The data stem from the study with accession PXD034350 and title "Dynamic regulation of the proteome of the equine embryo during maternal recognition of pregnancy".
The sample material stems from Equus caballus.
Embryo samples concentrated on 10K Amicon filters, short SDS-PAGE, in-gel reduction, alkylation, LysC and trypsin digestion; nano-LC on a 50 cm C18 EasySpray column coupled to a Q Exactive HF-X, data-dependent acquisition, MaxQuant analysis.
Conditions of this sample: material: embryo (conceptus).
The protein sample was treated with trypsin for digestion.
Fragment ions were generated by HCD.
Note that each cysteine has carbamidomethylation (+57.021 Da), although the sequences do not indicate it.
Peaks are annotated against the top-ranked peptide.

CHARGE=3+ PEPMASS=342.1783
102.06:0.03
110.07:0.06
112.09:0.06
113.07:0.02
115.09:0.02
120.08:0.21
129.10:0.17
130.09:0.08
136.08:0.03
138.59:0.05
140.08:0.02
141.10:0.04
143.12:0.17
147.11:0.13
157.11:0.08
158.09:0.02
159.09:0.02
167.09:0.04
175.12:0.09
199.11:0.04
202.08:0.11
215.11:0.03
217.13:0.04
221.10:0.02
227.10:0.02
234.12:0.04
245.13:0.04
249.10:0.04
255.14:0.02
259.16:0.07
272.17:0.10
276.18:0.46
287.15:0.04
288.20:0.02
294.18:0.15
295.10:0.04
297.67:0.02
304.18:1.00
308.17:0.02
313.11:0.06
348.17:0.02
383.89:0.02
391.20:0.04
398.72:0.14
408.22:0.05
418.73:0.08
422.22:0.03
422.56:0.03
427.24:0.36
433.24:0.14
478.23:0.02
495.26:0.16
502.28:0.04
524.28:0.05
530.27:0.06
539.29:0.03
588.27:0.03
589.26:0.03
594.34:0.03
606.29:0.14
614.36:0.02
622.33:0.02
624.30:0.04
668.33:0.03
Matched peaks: 147.11: y1; 294.18: y2; 408.22: y3; 495.26: y4; 624.30: y5; 304.18: b2; 530.27: b4; 129.10: y1-H2O; 130.09: y1-NH3; 391.20: y3-NH3; 478.23: y4-NH3; 606.29: y5-H2O; 287.15: b2-NH3; 276.18: a2; 502.28: a4; 199.11: int PE-CO; 202.08: int SN; 217.13: int FP-CO; 227.10: int PE; 245.13: int FP; 102.06: imm E; 112.09: imm R-NH3; 120.08: imm F
Candidates, best first:
1) RFPESNFK | almost certain
Modified residues: none; Molecular formula: C47H69N13O13; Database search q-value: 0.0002